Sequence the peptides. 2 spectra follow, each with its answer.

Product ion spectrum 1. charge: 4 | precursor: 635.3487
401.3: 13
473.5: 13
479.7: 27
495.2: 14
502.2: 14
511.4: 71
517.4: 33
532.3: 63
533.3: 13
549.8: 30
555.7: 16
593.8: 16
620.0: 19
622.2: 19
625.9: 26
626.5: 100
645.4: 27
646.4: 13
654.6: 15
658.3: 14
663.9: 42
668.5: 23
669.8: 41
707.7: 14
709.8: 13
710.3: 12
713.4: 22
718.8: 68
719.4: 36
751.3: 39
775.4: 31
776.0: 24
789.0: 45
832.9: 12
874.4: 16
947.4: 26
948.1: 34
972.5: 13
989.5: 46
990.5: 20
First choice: CAGLHLPPRAPSSPALQALAGQAGVR, fairly high
Identified fragments: 473.5 (b9++); 626.5 (y13++); 658.3 (y7); 669.8 (y14++); 713.4 (y15++ or b22+++); 719.4 (b15-H2O++); 776.0 (b16-H2O++); 789.0 (y24+++ or b25+++); 972.5 (y20++)

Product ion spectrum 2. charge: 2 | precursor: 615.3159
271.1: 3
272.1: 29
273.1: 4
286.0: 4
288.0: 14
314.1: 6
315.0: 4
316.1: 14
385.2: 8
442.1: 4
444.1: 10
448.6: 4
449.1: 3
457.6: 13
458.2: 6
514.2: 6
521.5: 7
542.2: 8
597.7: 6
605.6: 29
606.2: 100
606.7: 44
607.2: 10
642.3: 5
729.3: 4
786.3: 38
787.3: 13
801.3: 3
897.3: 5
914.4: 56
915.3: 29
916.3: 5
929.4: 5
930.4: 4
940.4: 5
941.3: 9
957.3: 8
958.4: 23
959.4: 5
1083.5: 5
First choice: ENASEGKGPGKR, fairly high
Identified fragments: 286.0 (y2-NH3); 385.2 (b4-NH3); 458.2 (y9++); 606.2 (p-H2O++); 642.3 (y6); 897.3 (y9-H2O); 1083.5 (y11-NH3)

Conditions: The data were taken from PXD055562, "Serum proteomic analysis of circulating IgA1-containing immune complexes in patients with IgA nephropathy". The material is from Homo sapiens. Sample conditions: material: blood serum; extract: polymeric IgA1 fraction. Protein digestion was performed with trypsin. Instrument | LTQ Orbitrap Velos. MS2 resolution: low (0.5 m/z tolerance).